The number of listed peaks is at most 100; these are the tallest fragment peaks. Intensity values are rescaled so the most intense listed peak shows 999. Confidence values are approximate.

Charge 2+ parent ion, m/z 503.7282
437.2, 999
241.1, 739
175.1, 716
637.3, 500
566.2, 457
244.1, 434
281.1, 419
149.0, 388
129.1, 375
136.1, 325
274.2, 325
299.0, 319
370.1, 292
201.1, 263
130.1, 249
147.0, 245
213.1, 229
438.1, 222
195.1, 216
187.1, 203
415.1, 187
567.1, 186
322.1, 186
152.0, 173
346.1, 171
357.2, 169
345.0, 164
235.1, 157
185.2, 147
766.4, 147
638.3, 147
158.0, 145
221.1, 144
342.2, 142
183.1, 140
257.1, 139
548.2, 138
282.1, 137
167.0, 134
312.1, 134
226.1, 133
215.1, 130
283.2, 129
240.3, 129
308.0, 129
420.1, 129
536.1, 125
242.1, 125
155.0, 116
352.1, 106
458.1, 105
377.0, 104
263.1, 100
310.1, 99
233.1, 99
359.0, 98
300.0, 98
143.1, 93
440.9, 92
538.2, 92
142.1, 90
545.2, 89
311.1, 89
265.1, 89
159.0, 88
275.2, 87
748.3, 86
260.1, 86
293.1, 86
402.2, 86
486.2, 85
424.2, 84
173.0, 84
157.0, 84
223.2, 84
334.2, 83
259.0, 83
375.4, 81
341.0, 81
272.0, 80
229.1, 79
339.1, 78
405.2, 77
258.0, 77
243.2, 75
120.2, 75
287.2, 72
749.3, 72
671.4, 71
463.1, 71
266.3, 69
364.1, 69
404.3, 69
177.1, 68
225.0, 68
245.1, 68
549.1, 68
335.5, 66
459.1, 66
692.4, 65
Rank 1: [Ammonia-loss]-QEEAEYVR
How sure: very strong, 99%
Modifications: ammonia loss on the N-terminus
Theoretical neutral mass: 1005.4403 Da
Precursor error: +1.5 ppm
Share of listed intensity explained: 36%
Source protein: Adapter molecule crk (Crk, Q64010)
Residues: 131-138
Taxon: Mus musculus
Precursor neutral mass: 1005.442 Da
Peak labels:
136.1	imm. Y
157.0	y1-H2O
158.0	y1-NH3
175.1	y1
213.1	a2
241.1	b2
257.1	y2-NH3
274.2	y2
352.1	b3-H2O
370.1	b3
437.2	y3
438.1	y3 M+1
566.2	y4
567.1	y4 M+1
637.3	y5
638.3	y5 M+1
748.3	y6-H2O
766.4	y6

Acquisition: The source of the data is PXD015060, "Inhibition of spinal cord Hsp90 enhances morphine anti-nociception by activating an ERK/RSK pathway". Sample species: Mus musculus. The sample: material: spinal cord lysate; extract: SDS-PAGE gel slice, in-gel trypsin digest. For these measurements the instrument was Orbitrap Fusion Lumos. Fragments were measured at unit resolution, so match them within 0.5 m/z.